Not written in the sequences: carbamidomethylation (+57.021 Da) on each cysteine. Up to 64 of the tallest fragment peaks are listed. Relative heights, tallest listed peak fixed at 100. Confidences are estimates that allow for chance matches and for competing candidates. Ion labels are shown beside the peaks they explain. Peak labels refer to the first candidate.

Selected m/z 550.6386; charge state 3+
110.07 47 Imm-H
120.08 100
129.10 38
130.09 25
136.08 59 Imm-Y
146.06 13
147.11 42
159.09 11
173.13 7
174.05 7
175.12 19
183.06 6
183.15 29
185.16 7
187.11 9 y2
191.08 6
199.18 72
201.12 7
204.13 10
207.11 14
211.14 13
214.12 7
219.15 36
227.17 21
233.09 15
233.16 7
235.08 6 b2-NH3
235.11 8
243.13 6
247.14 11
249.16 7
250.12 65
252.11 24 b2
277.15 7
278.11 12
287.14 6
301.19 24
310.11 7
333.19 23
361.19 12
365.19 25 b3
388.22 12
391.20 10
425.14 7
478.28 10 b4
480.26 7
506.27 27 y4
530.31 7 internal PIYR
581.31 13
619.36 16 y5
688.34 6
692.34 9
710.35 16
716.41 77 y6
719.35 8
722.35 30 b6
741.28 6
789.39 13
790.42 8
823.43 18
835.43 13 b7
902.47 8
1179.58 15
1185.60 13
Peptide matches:
1. NHLIEDLVPIYRPA (prob. 0.99)
Modifications: none
Elemental formula: C76H120N20O21
Calculated monoisotopic mass: 1648.8937 Da
Bonds covered: 9 of 13
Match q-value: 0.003
Observed mass: 1648.894 Da
Peptide ends: one end was not made by the enzyme
Order not fixed by the main ion series: N1-H2, E5-D6, Y11-R12, P13-A14

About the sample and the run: Species in the dataset: Spodoptera frugiperda and Trichoplusia ni. Conditions of this sample: strain: Sf21; material: cells; extract: tryptic peptides, high pH reversed-phase prefractionated; method: MaxQuant Andromeda peak list, HCD FTMS. Digestion: trypsin. Fragments with a clear isotope pattern were recalculated as singly charged ions.